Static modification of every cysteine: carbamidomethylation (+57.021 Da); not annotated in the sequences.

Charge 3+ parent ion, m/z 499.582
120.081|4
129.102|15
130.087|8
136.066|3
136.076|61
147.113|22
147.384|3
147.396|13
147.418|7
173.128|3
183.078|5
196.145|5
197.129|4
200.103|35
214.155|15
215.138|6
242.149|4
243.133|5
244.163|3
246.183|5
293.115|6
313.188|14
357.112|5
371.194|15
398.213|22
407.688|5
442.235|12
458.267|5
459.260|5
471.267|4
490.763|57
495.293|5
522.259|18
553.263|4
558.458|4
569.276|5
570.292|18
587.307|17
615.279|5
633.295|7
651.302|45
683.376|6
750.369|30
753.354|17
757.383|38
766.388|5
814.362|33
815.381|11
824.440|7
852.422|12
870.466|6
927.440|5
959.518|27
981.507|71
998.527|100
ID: AQIEQIYEEM(ox)VK - near certain, 99%
Modified residues: oxidation on M10 | Molecular formula: C65H105N15O23S | Monoisotopic mass: 1495.7228 Da | Share of listed intensity explained: 43% | Cleavages seen: 9 of 11
What each peak is: y1-H2O+ 129.10 | y1-NH3+ 130.09 | Imm-Y 136.08 | y1+ 147.11 | b2-NH3+ 183.08 | b2+ 200.10 | y2+ 246.18 | b3+ 313.19 | internal QIE 371.19 | y6++ 407.69 | b4+ 442.24 | y4+ 522.26 | b5-NH3+ 553.26 | b5+ 570.29 | y5-CH4SO+ 587.31 | y5-H2O+ 633.30 | y5+ 651.30 | b6+ 683.38 | y6-CH4SO+ 750.37 | y6+ 814.36 | y7+ 927.44

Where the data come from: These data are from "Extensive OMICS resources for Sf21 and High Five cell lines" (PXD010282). Organisms in this study: Spodoptera frugiperda and Trichoplusia ni. Sample conditions: strain: High Five; material: cells; extract: tryptic peptides, high pH reversed-phase prefractionated; method: MaxQuant Andromeda peak list, HCD FTMS. Digestion: trypsin. Fragments with a clear isotope pattern were recalculated as singly charged ions.